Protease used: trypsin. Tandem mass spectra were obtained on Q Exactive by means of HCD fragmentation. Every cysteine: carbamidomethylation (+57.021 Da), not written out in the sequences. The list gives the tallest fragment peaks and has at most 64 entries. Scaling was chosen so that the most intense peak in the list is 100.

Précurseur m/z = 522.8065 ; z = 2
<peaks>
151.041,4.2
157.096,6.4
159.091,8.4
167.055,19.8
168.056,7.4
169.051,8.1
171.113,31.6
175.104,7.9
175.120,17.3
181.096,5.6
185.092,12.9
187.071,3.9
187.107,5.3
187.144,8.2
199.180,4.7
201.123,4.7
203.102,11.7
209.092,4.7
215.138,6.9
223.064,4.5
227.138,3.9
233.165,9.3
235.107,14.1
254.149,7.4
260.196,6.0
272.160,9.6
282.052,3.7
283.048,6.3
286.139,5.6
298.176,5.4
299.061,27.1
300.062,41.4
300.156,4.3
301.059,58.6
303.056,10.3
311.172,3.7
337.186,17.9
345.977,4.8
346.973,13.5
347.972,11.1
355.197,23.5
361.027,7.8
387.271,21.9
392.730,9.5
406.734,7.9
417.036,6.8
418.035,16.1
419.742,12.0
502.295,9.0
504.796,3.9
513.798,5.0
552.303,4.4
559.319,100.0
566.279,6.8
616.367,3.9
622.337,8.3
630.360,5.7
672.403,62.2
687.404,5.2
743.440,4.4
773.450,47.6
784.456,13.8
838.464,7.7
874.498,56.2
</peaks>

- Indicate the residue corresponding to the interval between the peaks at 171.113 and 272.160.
  The distance between the peaks is 101.047, which fits the residue mass of threonine (T), 101.048.

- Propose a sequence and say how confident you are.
  GITTIGDLVR
Probability: 99%
Close rivals: none in contention

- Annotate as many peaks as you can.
  171.113: b2, 175.120: y1, 185.092: int. TT-18, 187.144: int. IT-28, 203.102: int. TT, 215.138: int. IT, 254.149: b3-18, 272.160: b3, 286.139: int. IGD, 355.197: b4-18, 387.271: y3, 502.295: y4, 513.798: precursor-18^2+, 559.319: y5, 672.403: y6, 773.450: y7, 874.498: y8

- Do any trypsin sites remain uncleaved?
  Count: 0.

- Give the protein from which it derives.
  DNA-directed RNA polymerase subunit alpha (rpoA, O66483), residues 269 to 278.